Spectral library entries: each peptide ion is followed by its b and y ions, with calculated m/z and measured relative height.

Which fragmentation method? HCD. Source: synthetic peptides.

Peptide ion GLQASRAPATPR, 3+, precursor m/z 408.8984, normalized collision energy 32
<pre>
- m/z = 171.113 | h = 12 | ion = b2
- m/z = 175.119 | h = 8 | ion = y1
- m/z = 271.158 | h = 3 | ion = y5^2+
- m/z = 272.172 | h = 9 | ion = y2
- m/z = 299.171 | h = 3 | ion = b3
- m/z = 373.219 | h = 5 | ion = y3
- m/z = 384.727 | h = 3 | ion = y7^2+
- m/z = 428.243 | h = 17 | ion = y8^2+
- m/z = 444.257 | h = 7 | ion = y4
- m/z = 463.762 | h = 71 | ion = y9^2+
- m/z = 527.791 | h = 100 | ion = y10^2+
- m/z = 541.309 | h = 22 | ion = y5
- m/z = 612.346 | h = 10 | ion = y6
- m/z = 613.342 | h = 5 | ion = b6
</pre>

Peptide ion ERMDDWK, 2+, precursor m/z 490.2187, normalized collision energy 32
<pre>
- m/z = 147.113 | h = 16 | ion = y1
- m/z = 286.151 | h = 2 | ion = b2
- m/z = 333.192 | h = 42 | ion = y2
- m/z = 425.697 | h = 3 | ion = y6^2+
- m/z = 448.219 | h = 3 | ion = y3
- m/z = 532.218 | h = 12 | ion = b4
- m/z = 647.245 | h = 100 | ion = b5
- m/z = 694.286 | h = 2 | ion = y5
- m/z = 833.325 | h = 10 | ion = b6
</pre>

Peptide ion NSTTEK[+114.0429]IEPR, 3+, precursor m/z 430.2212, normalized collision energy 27
<pre>
- m/z = 136.589 | h = 2 | ion = y2^2+
- m/z = 175.119 | h = 6 | ion = y1
- m/z = 202.082 | h = 12 | ion = b2
- m/z = 257.653 | h = 3 | ion = y4^2+
- m/z = 272.172 | h = 100 | ion = y2
- m/z = 303.130 | h = 1 | ion = b3
- m/z = 378.722 | h = 15 | ion = y5^2+
- m/z = 388.183 | h = 1 | ion = b6^2+
- m/z = 401.214 | h = 54 | ion = y3
- m/z = 443.243 | h = 5 | ion = y6^2+
- m/z = 493.767 | h = 17 | ion = y7^2+
- m/z = 514.298 | h = 50 | ion = y4
- m/z = 544.291 | h = 9 | ion = y8^2+
- m/z = 587.807 | h = 9 | ion = y9^2+
- m/z = 756.436 | h = 8 | ion = y5
- m/z = 775.358 | h = 2 | ion = b6
- m/z = 885.479 | h = 6 | ion = y6
- m/z = 986.527 | h = 2 | ion = y7
</pre>

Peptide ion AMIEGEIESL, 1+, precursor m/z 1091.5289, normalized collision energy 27
<pre>
- m/z = 203.085 | h = 6 | ion = b2
- m/z = 219.134 | h = 2 | ion = y2
- m/z = 316.169 | h = 9 | ion = b3
- m/z = 348.177 | h = 5 | ion = y3
- m/z = 445.212 | h = 16 | ion = b4
- m/z = 461.261 | h = 5 | ion = y4
- m/z = 502.233 | h = 9 | ion = b5
- m/z = 590.303 | h = 3 | ion = y5
- m/z = 631.276 | h = 100 | ion = b6
- m/z = 647.325 | h = 8 | ion = y6
- m/z = 744.360 | h = 45 | ion = b7
- m/z = 776.367 | h = 9 | ion = y7
- m/z = 873.402 | h = 30 | ion = b8
- m/z = 889.451 | h = 6 | ion = y8
- m/z = 960.434 | h = 16 | ion = b9
</pre>

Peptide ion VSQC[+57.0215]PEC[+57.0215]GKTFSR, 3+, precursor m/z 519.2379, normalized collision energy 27
<pre>
- m/z = 175.119 | h = 2 | ion = y1
- m/z = 187.108 | h = 15 | ion = b2
- m/z = 262.151 | h = 1 | ion = y2
- m/z = 315.166 | h = 2 | ion = b3
- m/z = 348.195 | h = 1 | ion = y6^2+
- m/z = 409.219 | h = 2 | ion = y3
- m/z = 428.211 | h = 7 | ion = y7^2+
- m/z = 475.197 | h = 5 | ion = b4
- m/z = 492.732 | h = 5 | ion = y8^2+
- m/z = 510.267 | h = 9 | ion = y4
- m/z = 541.258 | h = 94 | ion = y9^2+
- m/z = 621.274 | h = 98 | ion = y10^2+
- m/z = 685.303 | h = 33 | ion = y11^2+
- m/z = 695.383 | h = 4 | ion = y6
- m/z = 728.819 | h = 100 | ion = y12^2+
- m/z = 855.414 | h = 5 | ion = y7
- m/z = 984.457 | h = 2 | ion = y8
- m/z = 1081.510 | h = 15 | ion = y9
- m/z = 1241.540 | h = 2 | ion = y10
</pre>

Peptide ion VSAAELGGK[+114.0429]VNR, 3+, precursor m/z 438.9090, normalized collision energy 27
<pre>
- m/z = 175.119 | h = 4 | ion = y1
- m/z = 187.108 | h = 17 | ion = b2
- m/z = 258.145 | h = 1 | ion = b3
- m/z = 289.162 | h = 10 | ion = y2
- m/z = 315.688 | h = 4 | ion = y4^2+
- m/z = 344.198 | h = 4 | ion = y5^2+
- m/z = 372.709 | h = 7 | ion = y6^2+
- m/z = 388.230 | h = 13 | ion = y3
- m/z = 429.251 | h = 21 | ion = y7^2+
- m/z = 458.225 | h = 2 | ion = b5
- m/z = 493.773 | h = 10 | ion = y8^2+
- m/z = 529.291 | h = 20 | ion = y9^2+
- m/z = 564.810 | h = 16 | ion = y10^2+
- m/z = 608.326 | h = 26 | ion = y11^2+
- m/z = 630.368 | h = 6 | ion = y4
- m/z = 687.390 | h = 23 | ion = y5
- m/z = 744.411 | h = 100 | ion = y6
- m/z = 857.495 | h = 39 | ion = y7
- m/z = 927.489 | h = 2 | ion = b9
- m/z = 986.538 | h = 12 | ion = y8
- m/z = 1057.575 | h = 6 | ion = y9
</pre>